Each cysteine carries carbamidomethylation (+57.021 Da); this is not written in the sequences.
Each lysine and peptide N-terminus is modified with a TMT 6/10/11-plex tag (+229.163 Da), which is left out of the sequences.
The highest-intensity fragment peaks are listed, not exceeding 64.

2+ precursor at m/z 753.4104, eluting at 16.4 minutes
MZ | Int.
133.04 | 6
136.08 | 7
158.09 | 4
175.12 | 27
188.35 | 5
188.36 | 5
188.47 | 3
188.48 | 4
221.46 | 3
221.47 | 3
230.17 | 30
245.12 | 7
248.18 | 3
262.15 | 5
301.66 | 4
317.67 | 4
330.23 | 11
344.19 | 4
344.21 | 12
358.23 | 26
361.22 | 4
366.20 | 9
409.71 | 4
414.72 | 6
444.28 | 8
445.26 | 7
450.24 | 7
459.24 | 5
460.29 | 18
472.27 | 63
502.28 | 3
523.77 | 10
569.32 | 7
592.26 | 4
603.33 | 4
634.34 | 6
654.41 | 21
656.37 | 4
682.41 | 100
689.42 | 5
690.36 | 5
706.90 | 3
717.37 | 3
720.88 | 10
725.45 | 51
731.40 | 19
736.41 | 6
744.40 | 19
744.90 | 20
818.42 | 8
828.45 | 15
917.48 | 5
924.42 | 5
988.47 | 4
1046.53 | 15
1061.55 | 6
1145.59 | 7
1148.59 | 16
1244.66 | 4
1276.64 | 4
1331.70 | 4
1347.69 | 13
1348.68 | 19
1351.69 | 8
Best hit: QSGTNTVEVVSR
Estimated confidence: 99%
Modified residues: only the fixed ones
Calculated monoisotopic mass: 1504.8048 Da
Mass error: +0.9 ppm
Matched intensity: 35%
Bonds covered: 11 of 11
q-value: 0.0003
Measured neutral mass: 1504.806 Da
Fragment matches:
y1-NH3: 158.09
y1: 175.12
intact tag: 230.17
y2-NH3: 245.12
y2: 262.15
a1: 330.23
y3-NH3: 344.19
b1: 358.23
y3: 361.22
b2: 445.26
y4: 460.29
b3: 502.28
b4: 603.33
b5: 717.37
prec-H2O^2+: 744.40
prec-NH3^2+: 744.90
b6: 818.42
b7: 917.48
b8: 1046.53
y10: 1061.55
b9: 1145.59
y11: 1148.59
b10: 1244.66
b11: 1331.70

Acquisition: Species: Oceanidesulfovibrio marinus. Conditions of this sample: run type: fraction series; strain: CS1; material: cells. Enzymatic digestion was performed using trypsin. The measurements used Q Exactive Plus as the mass spectrometer and HCD for fragmentation.